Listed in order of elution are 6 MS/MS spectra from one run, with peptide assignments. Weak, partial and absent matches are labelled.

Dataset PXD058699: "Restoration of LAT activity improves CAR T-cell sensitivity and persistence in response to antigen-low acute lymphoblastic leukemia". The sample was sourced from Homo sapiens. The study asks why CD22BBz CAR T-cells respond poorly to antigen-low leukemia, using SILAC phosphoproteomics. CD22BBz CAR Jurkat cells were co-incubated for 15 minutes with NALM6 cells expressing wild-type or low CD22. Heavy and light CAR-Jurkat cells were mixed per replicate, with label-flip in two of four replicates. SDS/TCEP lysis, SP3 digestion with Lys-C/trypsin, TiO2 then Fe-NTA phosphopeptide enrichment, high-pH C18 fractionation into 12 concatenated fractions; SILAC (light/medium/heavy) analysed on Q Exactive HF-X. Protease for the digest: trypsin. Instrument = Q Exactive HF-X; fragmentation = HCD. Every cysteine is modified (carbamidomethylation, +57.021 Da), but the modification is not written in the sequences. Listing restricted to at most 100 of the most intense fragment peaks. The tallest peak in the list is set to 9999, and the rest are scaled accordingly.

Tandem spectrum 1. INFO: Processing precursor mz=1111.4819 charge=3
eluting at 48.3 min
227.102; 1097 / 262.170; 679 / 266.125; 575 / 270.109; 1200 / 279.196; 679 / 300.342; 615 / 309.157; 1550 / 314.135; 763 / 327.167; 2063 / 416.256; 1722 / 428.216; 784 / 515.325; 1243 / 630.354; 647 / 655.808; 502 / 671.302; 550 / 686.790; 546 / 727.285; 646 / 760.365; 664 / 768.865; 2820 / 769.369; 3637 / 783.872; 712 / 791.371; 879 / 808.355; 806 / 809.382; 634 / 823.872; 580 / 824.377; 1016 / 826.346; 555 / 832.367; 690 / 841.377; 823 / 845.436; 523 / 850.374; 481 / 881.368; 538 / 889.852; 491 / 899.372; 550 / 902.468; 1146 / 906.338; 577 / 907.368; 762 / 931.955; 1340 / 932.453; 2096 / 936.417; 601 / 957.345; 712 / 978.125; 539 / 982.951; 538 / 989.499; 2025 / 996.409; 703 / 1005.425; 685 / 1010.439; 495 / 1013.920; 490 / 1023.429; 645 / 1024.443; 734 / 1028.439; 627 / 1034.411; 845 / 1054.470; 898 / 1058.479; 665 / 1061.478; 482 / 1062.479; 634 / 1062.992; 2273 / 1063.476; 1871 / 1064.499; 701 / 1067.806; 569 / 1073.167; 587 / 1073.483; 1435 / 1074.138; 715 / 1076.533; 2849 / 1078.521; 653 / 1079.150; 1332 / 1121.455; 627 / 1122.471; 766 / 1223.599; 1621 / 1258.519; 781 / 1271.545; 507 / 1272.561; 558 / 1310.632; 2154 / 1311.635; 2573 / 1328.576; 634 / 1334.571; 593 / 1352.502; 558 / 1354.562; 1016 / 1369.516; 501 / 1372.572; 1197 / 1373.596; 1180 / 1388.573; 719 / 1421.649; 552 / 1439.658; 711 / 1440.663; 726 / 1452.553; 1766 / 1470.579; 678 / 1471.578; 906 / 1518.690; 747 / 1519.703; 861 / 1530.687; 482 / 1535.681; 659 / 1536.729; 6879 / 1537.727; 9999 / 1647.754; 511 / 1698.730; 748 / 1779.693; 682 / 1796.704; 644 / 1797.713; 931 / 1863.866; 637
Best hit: T[+79.9663]NSDSALHQSTM[+15.9949]TPTQPESFSSGSQDVHQK[+4.0251] (toss-up); TNSDS[+79.9663]ALHQSTM[+15.9949]TPTQPESFSSGSQDVHQK[+4.0251] (long shot); TNS[+79.9663]DSALHQSTM[+15.9949]TPTQPESFSSGSQDVHQK[+4.0251] (long shot)
Peak annotations for the leading candidate: {"y2": 279.20, "y3": 416.26, "y4": 515.33, "y5": 630.35, "y7": 845.44, "y8": 902.47, "y9": 989.50, "y10": 1076.53, "y11": 1223.60, "y12": 1310.63, "y12^2+": 655.81, "y13": 1439.66, "y14": 1536.73, "y14^2+": 768.87, "y17^2+": 931.96, "b8": 906.34, "b9": 1034.41, "b12": 1369.52, "b13": 1470.58, "b16": 1796.70, "y2-NH3": 262.17, "y13-H2O": 1421.65, "y14-H2O": 1518.69, "y14-NH3": 1519.70, "y14-NH3^2+": 760.37, "y15-NH3": 1647.75, "y15-NH3^2+": 824.38, "b7-H3PO4": 671.30, "b8-H3PO4": 808.36, "b9-H3PO4": 936.42, "b12-H3PO4": 1271.55, "b12-NH3": 1352.50, "b13-H3PO4": 1372.57, "b13-H2O": 1452.55, "b13-H3PO4^2+": 686.79, "b16-H3PO4": 1698.73, "b16-NH3": 1779.69, "b16-H2O^2+": 889.85, "int. PE": 227.10, "int. HQ": 266.13, "int. PTQ-H2O": 309.16, "int. PES": 314.14, "int. PTQ": 327.17, "int. TPTQ": 428.22, "y14^2+ 13C": 769.37, "y17^2+ 13C": 932.45, "y12 13C": 1311.64, "y13 13C": 1440.66, "b13 13C": 1471.58, "y14 13C": 1537.73, "b16 13C": 1797.71}

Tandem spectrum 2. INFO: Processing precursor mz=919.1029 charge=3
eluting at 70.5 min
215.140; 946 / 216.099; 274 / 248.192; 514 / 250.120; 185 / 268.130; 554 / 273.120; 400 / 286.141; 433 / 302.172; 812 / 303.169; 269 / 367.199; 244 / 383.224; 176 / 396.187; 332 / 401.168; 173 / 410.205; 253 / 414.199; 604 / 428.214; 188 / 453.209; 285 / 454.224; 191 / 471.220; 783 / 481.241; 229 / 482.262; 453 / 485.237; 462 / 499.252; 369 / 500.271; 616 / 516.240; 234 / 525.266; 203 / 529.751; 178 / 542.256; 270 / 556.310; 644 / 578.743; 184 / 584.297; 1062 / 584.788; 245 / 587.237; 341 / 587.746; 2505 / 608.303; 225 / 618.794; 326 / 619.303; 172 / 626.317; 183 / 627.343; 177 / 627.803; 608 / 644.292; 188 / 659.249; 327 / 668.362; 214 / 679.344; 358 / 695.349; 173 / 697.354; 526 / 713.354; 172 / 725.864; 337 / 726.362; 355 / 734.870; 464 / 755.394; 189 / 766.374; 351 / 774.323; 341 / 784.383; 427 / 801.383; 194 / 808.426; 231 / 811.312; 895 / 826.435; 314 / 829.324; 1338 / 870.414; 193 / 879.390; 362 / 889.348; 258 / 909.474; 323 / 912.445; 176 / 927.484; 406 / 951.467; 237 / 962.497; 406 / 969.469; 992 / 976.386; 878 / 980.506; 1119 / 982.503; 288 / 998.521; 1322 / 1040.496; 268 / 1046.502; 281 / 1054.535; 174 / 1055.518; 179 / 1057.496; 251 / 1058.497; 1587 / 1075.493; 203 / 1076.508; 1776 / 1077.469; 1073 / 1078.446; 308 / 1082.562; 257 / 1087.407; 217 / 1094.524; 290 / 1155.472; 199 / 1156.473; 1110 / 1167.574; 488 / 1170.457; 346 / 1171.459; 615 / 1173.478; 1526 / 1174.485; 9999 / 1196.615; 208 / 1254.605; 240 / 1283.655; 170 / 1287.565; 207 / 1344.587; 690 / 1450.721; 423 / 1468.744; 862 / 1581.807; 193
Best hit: TLSPTPASATAPTSQGIPTSDEEST[+79.9663]PK[+4.0251] (toss-up); TLSPTPASATAPTSQGIPTSDEES[+79.9663]TPK[+4.0251] (toss-up)
Peak annotations for the leading candidate: {"y2": 248.19, "y4": 516.24, "y6": 774.32, "y7": 889.35, "y8": 976.39, "y10": 1174.49, "y10^2+": 587.75, "y11": 1287.57, "y11^2+": 644.29, "y12": 1344.59, "y16^2+": 879.39, "b2": 215.14, "b3": 302.17, "b5": 500.27, "b7": 668.36, "b8": 755.39, "b9": 826.44, "b10": 927.48, "b11": 998.52, "b13": 1196.62, "b14": 1283.66, "b16": 1468.74, "b17": 1581.81, "y7-H3PO4^2+": 396.19, "y10-H3PO4": 1076.51, "y10-H2O": 1156.47, "y10-H2O^2+": 578.74, "b5-H2O": 482.26, "b9-H2O": 808.43, "b10-H2O": 909.47, "b11-H2O": 980.51, "b16-H2O": 1450.72, "int. SQ": 216.10, "int. SPT-H2O": 268.13, "int. SQG": 273.12, "int. SPT": 286.14, "int. PTPA": 367.20, "int. PTSD": 401.17, "int. PTSQ": 414.20, "int. PASAT": 428.21, "int. PTSQG": 471.22, "int. PASATA": 499.25, "int. PTPASA": 525.27, "int. PTSDEE": 659.25}

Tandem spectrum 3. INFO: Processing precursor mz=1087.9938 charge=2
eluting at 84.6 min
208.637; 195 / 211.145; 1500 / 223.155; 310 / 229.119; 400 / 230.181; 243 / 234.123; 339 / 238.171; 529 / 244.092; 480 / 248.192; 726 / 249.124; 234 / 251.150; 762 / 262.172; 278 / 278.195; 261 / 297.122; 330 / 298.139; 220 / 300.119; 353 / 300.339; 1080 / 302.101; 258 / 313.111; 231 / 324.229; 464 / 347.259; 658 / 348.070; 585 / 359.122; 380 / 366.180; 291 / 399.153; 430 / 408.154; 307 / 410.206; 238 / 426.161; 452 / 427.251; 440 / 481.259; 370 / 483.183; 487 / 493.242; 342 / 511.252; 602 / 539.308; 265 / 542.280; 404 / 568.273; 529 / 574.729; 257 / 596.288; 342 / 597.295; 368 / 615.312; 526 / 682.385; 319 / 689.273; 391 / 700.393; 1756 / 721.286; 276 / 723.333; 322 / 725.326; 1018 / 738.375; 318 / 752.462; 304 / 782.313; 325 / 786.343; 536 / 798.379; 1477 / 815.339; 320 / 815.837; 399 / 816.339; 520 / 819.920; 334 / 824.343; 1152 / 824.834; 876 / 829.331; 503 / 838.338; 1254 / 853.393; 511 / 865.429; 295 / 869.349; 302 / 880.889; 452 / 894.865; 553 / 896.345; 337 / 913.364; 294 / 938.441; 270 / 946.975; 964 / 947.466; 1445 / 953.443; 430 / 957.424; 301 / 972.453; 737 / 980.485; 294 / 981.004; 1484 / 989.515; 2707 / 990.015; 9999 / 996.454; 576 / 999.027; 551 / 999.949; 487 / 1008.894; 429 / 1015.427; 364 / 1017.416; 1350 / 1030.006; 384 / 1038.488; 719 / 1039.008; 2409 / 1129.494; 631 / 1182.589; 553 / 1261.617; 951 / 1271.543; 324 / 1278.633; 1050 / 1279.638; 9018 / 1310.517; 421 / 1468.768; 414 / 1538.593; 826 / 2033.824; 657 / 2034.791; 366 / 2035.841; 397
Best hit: LS[+79.9663]SAS[+79.9663]TGK[+4.0251]PPLSVEDDFEK[+4.0251] (long shot); LSS[+79.9663]AS[+79.9663]TGK[+4.0251]PPLSVEDDFEK[+4.0251] (long shot); LSS[+79.9663]AST[+79.9663]GK[+4.0251]PPLSVEDDFEK[+4.0251] (long shot); LS[+79.9663]SAST[+79.9663]GK[+4.0251]PPLSVEDDFEK[+4.0251] (long shot)
Peak annotations for the leading candidate: {"y3": 427.25, "y4": 542.28, "y6": 786.34, "y8": 972.45, "y10": 1182.59, "y11": 1279.64, "y13": 1468.77, "b8": 896.35, "y2-H2O": 262.17, "y11-H2O": 1261.62, "y15-H3PO4^2+": 819.92, "b8-H3PO4": 798.38, "p-H3PO4^2+": 1039.01}

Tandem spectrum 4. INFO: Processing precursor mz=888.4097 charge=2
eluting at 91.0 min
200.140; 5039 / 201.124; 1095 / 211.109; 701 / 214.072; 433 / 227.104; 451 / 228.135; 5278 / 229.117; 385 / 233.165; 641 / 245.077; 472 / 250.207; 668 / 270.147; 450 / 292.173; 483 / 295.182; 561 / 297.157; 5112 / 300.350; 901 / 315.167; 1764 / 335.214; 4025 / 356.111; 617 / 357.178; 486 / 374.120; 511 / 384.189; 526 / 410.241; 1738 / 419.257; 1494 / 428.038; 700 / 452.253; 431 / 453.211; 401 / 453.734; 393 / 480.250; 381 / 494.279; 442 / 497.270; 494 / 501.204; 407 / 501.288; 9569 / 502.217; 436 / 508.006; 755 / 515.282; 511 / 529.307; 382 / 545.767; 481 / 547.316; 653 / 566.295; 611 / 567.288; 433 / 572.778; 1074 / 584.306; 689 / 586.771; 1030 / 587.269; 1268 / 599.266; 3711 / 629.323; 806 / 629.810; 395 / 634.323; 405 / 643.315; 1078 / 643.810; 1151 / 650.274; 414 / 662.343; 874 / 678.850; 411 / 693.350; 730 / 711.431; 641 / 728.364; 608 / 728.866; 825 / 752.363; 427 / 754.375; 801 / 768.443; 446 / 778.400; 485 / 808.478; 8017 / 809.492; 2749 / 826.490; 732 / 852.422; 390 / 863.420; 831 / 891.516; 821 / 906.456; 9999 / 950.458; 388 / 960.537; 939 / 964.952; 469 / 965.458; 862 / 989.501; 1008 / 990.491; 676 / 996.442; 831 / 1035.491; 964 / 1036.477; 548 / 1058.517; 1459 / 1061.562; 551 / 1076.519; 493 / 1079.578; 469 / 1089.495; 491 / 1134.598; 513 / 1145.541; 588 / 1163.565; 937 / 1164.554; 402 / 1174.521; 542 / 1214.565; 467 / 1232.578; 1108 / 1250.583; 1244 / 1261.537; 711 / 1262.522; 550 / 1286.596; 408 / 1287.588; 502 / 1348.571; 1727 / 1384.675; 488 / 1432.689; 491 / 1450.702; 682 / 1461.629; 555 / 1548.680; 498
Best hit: NLSLSSST[+79.9663]PPLPS[+79.9663]PGR[+6.0201] (likely); NLSLSSS[+79.9663]TPPLPS[+79.9663]PGR[+6.0201] (long shot)
Peak annotations for the leading candidate: {"y3": 335.21, "y4": 502.22, "y5": 599.27, "y8": 906.46, "y8^2+": 453.73, "y11": 1261.54, "y12": 1348.57, "y14": 1548.68, "b2": 228.14, "b3": 315.17, "b5": 515.28, "y5-H3PO4": 501.29, "y7-H3PO4": 711.43, "y8-H3PO4": 808.48, "y9-H3PO4": 989.50, "y10-H3PO4": 1076.52, "y11-H3PO4": 1163.57, "y12-H3PO4": 1250.58, "y14-H3PO4": 1450.70, "b2-NH3": 211.11, "b3-H2O": 297.16, "b4-H2O": 410.24, "b5-H2O": 497.27, "b6-H2O": 584.31, "b11-H3PO4": 1079.58, "a2": 200.14, "int. LS": 201.12}

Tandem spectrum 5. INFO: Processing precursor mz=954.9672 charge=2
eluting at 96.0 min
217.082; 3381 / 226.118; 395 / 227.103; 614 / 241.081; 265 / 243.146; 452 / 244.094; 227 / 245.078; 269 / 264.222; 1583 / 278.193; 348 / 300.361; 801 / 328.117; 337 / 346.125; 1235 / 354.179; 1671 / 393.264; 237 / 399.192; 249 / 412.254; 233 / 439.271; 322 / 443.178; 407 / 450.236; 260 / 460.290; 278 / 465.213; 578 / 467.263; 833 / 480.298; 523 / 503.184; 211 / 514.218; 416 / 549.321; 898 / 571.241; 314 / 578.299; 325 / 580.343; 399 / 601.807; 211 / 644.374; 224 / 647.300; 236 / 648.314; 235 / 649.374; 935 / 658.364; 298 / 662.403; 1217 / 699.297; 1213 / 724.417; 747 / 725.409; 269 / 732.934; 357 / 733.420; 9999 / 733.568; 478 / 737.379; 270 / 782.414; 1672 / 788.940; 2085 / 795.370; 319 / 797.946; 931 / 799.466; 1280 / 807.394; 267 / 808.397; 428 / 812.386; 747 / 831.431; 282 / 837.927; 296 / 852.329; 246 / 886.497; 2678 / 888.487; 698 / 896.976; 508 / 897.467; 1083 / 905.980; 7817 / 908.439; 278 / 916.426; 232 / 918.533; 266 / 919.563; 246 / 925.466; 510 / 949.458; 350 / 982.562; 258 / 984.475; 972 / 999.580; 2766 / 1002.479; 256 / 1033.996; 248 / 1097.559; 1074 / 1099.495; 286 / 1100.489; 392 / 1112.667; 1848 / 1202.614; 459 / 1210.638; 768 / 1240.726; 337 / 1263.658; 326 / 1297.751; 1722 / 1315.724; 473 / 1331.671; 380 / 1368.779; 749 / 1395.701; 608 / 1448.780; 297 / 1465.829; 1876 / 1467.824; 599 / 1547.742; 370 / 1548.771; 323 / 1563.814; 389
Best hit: SEEPAGQILSHLS[+79.9663]SELK[+4.0251] (near certain)
Mods: phosphorylation on S13 and a SILAC label on K17; Monoisotopic mass: 1907.9179 Da
Peak annotations: {"y2": 264.22, "y3": 393.26, "y4": 480.30, "y5": 647.30, "y8": 984.48, "y9": 1097.56, "y10": 1210.64, "y12": 1395.70, "y14": 1563.81, "y14^2+": 782.41, "b2": 217.08, "b3": 346.13, "b4": 443.18, "b5": 514.22, "b6": 571.24, "b7": 699.30, "b8": 812.39, "b9": 925.47, "y5-H3PO4": 549.32, "y6-H3PO4": 662.40, "y7-H3PO4": 799.47, "y8-H3PO4": 886.50, "y9-H3PO4": 999.58, "y10-H3PO4": 1112.67, "y11-H3PO4": 1240.73, "y12-H3PO4": 1297.75, "y12-H3PO4^2+": 649.37, "y13-H3PO4": 1368.78, "y14-H3PO4": 1465.83, "y14-H3PO4^2+": 733.42, "y15-H3PO4^2+": 797.95, "y15-H2O^2+": 837.93, "b3-H2O": 328.12, "b9-NH3": 908.44, "b13-H3PO4": 1331.67, "b15-H3PO4": 1547.74, "a9": 897.47, "p-H3PO4^2+": 905.98, "int. PAG": 226.12, "int. EP": 227.10, "int. PAGQ": 354.18, "int. GQIL": 412.25, "int. PAGQI": 467.26}

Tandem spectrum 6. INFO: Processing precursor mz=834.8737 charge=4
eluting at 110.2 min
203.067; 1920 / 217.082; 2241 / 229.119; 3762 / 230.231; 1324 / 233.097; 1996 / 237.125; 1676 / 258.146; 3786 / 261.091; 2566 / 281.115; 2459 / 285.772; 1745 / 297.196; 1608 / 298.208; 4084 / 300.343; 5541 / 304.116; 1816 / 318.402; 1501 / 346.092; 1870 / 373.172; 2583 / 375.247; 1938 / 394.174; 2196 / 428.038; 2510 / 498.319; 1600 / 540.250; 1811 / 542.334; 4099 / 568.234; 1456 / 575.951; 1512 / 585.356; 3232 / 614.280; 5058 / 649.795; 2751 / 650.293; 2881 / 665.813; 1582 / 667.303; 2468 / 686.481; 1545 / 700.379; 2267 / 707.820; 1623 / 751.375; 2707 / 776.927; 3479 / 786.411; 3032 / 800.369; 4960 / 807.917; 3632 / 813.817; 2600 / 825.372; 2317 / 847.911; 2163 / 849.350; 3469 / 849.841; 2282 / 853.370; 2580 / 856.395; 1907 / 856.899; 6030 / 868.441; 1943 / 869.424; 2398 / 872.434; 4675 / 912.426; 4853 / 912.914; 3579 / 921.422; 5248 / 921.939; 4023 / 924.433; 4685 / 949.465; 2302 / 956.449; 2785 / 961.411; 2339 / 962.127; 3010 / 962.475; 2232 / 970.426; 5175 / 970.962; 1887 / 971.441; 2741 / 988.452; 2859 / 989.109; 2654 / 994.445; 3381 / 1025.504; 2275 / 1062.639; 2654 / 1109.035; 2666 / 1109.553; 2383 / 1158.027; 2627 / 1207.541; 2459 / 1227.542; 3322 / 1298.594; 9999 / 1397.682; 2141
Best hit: SGIDSLDHVTSDAVELANR[+6.0201]SDNS[+79.9663]S[+79.9663]DSSLFK[+4.0251] (long shot); SGIDSLDHVTSDAVELANR[+6.0201]S[+79.9663]DNSS[+79.9663]DSSLFK[+4.0251] (long shot); SGIDSLDHVTSDAVELANR[+6.0201]S[+79.9663]DNS[+79.9663]SDSSLFK[+4.0251] (long shot)
Peak annotations for the leading candidate: {"y2": 298.21, "y4": 498.32, "y5": 585.36, "y6": 700.38, "y13^2+": 813.82, "y14^2+": 849.35, "y16^2+": 970.43, "b3": 258.15, "b4": 373.17, "b8": 825.37, "b9": 924.43, "b10": 1025.50, "b12": 1227.54, "b12^2+": 614.28, "b13": 1298.59, "b13^2+": 649.80, "b14": 1397.68, "y12-H3PO4^2+": 707.82, "y14-H3PO4^2+": 800.37, "y15-H3PO4^2+": 856.90, "y16-H3PO4^2+": 921.42, "y16-H2O^2+": 961.41, "y17-H3PO4^2+": 970.96, "y21-H3PO4^2+": 1158.03, "y22-H3PO4^2+": 1207.54, "int. DS": 203.07, "int. ID": 229.12, "int. TSD": 304.12, "b13^2+ 13C": 650.29}